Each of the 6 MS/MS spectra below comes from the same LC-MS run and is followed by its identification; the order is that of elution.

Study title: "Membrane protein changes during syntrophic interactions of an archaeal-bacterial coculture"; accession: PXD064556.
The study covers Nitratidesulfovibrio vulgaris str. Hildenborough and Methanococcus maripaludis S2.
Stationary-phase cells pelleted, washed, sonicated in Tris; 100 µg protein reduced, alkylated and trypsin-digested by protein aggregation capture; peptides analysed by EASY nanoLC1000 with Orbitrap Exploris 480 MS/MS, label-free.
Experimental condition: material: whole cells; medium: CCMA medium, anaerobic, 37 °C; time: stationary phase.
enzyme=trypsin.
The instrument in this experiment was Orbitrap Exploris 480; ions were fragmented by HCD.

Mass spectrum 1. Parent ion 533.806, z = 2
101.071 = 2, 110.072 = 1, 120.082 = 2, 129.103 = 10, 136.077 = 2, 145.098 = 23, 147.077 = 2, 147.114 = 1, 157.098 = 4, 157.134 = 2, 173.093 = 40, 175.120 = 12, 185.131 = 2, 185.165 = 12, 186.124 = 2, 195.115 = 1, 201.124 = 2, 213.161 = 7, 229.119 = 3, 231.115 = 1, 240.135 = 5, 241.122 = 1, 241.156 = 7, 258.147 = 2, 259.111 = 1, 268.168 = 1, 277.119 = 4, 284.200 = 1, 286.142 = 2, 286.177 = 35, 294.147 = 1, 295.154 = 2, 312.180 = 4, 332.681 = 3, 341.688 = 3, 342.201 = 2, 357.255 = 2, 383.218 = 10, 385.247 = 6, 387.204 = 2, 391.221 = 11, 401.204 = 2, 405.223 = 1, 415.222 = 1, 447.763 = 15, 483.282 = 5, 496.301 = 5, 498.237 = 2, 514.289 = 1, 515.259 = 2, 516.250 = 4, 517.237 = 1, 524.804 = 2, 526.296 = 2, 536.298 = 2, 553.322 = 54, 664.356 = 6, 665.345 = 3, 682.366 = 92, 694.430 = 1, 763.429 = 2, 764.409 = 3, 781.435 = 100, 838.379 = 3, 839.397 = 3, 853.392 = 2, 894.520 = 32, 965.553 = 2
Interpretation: TAIVEGLAHR
P(correct): 0.99
Molecular formula: C46H79N15O14 | Monoisotopic mass: 1065.5931 Da | Share of listed intensity explained: 86%
What each peak is:
ion	m/z
H immonium	110.072
a2	145.098
internal-AI-CO	157.134
b2	173.093
y1	175.120
internal-AI	185.131
internal-IV-CO	185.165
internal-VE-CO	201.124
internal-IV	213.161
internal-VE	229.119
b3-H2O	268.168
internal-AIV	284.200
internal-VEG	286.142
b3	286.177
y2-NH3	295.154
y2	312.180
y6-H2O(2+)	332.681
y6(2+)	341.688
y3	383.218
b4	385.247
y7(2+)	391.221
y8(2+)	447.763
y9(2+)	483.282
y4	496.301
b5	514.289
p-H2O(2+)	524.804
y5-NH3	536.298
y5	553.322
y6-H2O	664.356
y6-NH3	665.345
y6	682.366
y7-H2O	763.429
y7-NH3	764.409
y7	781.435
y8	894.520
y9	965.553

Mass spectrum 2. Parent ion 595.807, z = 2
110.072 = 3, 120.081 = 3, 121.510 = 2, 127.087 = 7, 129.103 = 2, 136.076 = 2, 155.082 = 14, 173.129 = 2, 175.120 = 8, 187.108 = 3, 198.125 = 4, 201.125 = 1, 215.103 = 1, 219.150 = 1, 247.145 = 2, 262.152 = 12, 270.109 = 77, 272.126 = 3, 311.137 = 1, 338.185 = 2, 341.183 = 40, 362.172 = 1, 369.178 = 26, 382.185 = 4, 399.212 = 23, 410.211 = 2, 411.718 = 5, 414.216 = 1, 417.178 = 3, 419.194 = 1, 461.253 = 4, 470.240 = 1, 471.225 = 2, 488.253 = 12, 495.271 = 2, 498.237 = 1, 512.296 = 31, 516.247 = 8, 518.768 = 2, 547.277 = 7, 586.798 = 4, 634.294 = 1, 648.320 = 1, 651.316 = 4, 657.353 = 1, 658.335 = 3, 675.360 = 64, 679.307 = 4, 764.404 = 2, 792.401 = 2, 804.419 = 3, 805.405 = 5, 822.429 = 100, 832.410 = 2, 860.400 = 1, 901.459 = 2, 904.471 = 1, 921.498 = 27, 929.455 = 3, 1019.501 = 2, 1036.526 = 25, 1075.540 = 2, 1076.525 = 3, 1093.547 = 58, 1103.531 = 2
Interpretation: MDIFTAIHSR
P(correct): 0.90
Molecular formula: C52H83N15O15S | Monoisotopic mass: 1189.5914 Da | Share of listed intensity explained: 15%
What each peak is:
ion	m/z
H immonium	110.072
F immonium	120.081
y1	175.120
y2	262.152
y3-NH3	382.185
y3	399.212
y4-NH3	495.271
y4	512.296
p-H2O(2+)	586.798
a7	764.404
b7	792.401
a8	901.459
b8	929.455

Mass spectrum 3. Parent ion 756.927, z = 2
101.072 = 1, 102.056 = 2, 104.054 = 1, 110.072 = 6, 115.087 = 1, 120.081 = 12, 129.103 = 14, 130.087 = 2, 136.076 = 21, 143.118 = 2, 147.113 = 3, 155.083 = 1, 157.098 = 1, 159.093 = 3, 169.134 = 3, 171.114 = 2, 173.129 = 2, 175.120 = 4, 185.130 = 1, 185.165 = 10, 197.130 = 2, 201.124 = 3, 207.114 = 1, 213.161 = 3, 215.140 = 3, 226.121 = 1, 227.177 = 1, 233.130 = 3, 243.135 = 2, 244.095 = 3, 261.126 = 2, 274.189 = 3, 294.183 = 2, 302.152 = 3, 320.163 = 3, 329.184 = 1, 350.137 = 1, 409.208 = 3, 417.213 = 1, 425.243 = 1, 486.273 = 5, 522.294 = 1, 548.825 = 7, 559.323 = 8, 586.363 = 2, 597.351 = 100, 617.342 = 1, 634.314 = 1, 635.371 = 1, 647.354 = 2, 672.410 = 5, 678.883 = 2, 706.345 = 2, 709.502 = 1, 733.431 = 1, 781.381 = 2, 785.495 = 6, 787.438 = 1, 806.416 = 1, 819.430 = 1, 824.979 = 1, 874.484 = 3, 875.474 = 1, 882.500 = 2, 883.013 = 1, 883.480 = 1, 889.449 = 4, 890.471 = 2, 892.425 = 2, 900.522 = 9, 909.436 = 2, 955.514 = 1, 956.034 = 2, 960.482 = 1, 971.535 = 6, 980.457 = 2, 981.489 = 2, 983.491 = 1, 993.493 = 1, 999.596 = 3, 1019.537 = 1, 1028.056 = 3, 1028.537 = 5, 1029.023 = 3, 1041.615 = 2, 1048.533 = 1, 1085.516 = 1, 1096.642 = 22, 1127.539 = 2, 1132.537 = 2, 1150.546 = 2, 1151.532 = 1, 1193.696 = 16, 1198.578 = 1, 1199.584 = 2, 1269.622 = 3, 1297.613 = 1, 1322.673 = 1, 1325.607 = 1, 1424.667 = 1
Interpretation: GVYPPVDILPSLSR
P(correct): 0.99
Molecular formula: C70H113N17O20 | Monoisotopic mass: 1511.8348 Da | Share of listed intensity explained: 62%
What each peak is:
ion	m/z
a2	129.103
Y immonium	136.076
b2	157.098
internal-PV-CO	169.134
internal-SL-CO	173.129
y1	175.120
internal-PV	197.130
internal-SL	201.124
internal-IL	227.177
internal-YP-CO	233.130
internal-YP	261.126
internal-PPV	294.183
b3-H2O	302.152
b3	320.163
internal-PPVD	409.208
b4	417.213
internal-PVDI	425.243
internal-PPVDI	522.294
y10(2+)	548.825
y5	559.323
y11(2+)	597.351
y6	672.410
y12(2+)	678.883
y7	785.495
y8-H2O	882.500
y8	900.522
y9	999.596
y10	1096.642
y11	1193.696

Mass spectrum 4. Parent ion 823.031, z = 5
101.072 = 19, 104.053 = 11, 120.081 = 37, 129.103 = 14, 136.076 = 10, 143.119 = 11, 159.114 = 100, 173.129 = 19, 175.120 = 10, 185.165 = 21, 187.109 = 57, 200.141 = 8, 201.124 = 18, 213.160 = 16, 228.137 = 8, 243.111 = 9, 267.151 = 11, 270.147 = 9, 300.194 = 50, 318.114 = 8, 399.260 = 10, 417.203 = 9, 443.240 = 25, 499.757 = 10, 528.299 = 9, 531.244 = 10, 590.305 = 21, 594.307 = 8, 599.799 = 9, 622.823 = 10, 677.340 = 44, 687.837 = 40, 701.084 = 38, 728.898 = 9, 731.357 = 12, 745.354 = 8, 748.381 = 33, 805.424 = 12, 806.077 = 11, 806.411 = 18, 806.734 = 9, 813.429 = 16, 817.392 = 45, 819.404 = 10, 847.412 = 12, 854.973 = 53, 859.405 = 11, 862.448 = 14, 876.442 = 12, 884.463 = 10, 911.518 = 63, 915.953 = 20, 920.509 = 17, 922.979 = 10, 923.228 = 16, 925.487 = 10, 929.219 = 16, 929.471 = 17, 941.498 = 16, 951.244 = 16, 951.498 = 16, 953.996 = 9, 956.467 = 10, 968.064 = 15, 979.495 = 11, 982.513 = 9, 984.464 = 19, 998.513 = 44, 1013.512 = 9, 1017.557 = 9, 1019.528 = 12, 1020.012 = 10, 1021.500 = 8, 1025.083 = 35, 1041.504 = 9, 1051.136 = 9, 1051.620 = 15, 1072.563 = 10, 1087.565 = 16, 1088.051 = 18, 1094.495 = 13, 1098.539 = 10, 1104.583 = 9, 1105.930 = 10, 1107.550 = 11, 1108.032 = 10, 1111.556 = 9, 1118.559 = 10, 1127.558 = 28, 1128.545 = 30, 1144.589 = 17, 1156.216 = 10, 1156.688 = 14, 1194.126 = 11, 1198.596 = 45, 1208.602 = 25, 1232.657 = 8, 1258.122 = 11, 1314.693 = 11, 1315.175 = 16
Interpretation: SVIVPLDHGVSVGPIDGLVDMRDTVNQVAEGGADAVLMHK
P(correct): 0.90
Molecular formula: C177H292N50O58S2 | Monoisotopic mass: 4110.0878 Da | Share of listed intensity explained: 26%
What each peak is:
ion	m/z
Q immonium	101.072
M immonium	104.053
y1-H2O	129.103
a2	159.114
b2	187.109
b3	300.194
b4	399.260
y10(2+)	499.757
y4	528.299
y12(2+)	599.799
y7	813.429
y8	884.463
y9	941.498
y10	998.513
b10	1017.557
y11	1127.558
y12	1198.596

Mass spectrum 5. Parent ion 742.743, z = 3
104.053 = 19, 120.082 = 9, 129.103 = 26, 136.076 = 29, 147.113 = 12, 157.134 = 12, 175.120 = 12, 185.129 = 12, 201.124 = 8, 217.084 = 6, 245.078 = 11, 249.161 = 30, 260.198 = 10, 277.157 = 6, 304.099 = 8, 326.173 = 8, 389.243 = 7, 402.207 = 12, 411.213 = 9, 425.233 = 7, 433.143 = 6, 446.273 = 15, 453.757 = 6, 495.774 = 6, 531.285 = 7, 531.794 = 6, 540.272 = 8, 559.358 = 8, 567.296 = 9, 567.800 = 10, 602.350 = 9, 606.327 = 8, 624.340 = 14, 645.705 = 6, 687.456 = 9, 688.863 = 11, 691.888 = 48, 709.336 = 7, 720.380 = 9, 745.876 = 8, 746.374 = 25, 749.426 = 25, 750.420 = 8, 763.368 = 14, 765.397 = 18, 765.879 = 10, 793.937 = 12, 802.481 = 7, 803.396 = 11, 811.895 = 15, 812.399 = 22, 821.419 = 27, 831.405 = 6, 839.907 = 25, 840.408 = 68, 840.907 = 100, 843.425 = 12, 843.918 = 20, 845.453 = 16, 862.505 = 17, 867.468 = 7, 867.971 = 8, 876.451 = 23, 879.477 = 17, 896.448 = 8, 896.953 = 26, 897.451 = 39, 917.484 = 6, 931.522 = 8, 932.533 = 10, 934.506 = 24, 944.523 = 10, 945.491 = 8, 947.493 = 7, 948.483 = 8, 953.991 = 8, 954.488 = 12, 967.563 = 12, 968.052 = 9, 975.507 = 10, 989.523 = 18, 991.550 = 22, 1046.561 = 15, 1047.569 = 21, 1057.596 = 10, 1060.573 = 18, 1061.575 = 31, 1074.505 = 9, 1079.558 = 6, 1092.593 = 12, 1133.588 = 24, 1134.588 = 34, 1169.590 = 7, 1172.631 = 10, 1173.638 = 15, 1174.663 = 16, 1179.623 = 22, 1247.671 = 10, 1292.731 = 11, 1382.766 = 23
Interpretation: SGKGYLNTLISTELFNVLEK
P(correct): 0.98
Molecular formula: C101H164N24O32 | Monoisotopic mass: 2225.1943 Da | Share of listed intensity explained: 24%
What each peak is:
ion	m/z
F immonium	120.082
y1-H2O	129.103
Y immonium	136.076
y1	147.113
y3	389.243
b8-H2O(2+)	402.207
b8(2+)	411.213
b11(2+)	567.800
y5	602.350
b6	606.327
b7	720.380
y6	749.426
b8-H2O	803.396
b8	821.419
y7	862.505
b9-NH3	917.484
b9	934.506
y8	991.550
b10	1047.569
y19-NH3(2+)	1061.575
y9	1092.593
y10	1179.623
y11	1292.731
Probably mixed in: YKDLQDIIAILGMDELSDEDKLTVAR (4+), giving y1 175.120, y4 446.273, y5 559.358, y6 687.456, b6 763.368, y7 802.481, b7 876.451, y8 931.522, b9 1060.573, y10 1133.588

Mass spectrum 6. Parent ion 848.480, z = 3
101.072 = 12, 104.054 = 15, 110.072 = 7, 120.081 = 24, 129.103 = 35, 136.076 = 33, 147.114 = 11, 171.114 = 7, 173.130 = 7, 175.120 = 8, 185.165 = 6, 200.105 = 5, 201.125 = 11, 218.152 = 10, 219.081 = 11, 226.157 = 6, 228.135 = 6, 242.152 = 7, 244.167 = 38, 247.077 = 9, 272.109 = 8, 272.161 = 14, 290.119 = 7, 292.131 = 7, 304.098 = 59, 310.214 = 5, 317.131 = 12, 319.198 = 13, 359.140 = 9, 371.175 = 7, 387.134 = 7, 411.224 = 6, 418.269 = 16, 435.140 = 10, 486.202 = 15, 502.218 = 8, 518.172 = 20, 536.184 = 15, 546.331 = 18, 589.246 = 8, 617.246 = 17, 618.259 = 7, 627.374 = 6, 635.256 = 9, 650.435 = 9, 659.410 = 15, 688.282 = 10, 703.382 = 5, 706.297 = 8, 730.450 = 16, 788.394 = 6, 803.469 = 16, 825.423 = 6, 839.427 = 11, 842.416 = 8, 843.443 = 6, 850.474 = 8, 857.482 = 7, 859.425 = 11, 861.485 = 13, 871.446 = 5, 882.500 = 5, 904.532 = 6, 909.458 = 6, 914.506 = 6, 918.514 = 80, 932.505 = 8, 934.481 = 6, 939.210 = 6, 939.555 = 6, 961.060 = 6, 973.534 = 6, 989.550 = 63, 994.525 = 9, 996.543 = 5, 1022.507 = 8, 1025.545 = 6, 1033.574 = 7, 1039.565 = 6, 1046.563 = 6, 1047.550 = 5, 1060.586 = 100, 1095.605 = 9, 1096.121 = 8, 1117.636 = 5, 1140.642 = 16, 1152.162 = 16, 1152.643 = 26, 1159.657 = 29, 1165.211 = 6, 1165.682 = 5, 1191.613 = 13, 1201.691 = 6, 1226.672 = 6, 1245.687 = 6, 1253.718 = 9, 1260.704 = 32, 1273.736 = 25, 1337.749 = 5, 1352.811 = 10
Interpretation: RIAPVIIDFDLVMQEGAASVSLAK
P(correct): 0.90
Molecular formula: C114H191N29O34S | Monoisotopic mass: 2542.3829 Da | Share of listed intensity explained: 25%
What each peak is:
ion	m/z
Q immonium	101.072
M immonium	104.054
F immonium	120.081
y1-H2O	129.103
y1	147.114
y2-NH3	201.125
y2	218.152
y4	418.269
b11(2+)	627.374
b6	650.435
y9	803.469
y10-H2O	914.506
y10	932.505
y11	1060.586
b10	1140.642
y12	1191.613
b11	1253.718
b12	1352.811
Probably mixed in: DMGMTVAAGMAIQVTAK (2+), giving b2 247.077, b3 304.098, y3 319.198, b4 435.140, y5 546.331, b6 635.256, y6 659.410, b7 706.297, y7 730.450, y9 918.514, y10 989.550, y12 1159.657, y13 1260.704